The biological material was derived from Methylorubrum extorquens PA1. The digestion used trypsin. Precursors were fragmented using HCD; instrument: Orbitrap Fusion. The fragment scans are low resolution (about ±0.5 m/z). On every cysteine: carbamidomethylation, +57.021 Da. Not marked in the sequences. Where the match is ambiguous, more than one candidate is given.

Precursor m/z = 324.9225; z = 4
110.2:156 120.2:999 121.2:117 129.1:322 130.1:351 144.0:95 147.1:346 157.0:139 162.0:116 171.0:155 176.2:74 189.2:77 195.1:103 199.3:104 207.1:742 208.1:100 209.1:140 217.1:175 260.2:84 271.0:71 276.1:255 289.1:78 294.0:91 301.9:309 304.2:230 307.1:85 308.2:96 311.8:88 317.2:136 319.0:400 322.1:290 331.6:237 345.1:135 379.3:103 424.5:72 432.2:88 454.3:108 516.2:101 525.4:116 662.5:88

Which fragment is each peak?
  147.1 y1 +K
  260.2 y2 +L
  317.2 y3 +G
  454.3 y4 +H
  525.4 y5 +A
  662.5 y6 +H
  331.6 y6 2+
  129.1 y1-H2O
  217.1 b2-H2O
  207.1 a2
  308.2 a3
  110.2 imm. H
  120.2 imm. F

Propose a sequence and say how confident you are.
1. SFTDALHAHGLK | 99%

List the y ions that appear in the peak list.
y1, y2, y3, y4, y5 and y6.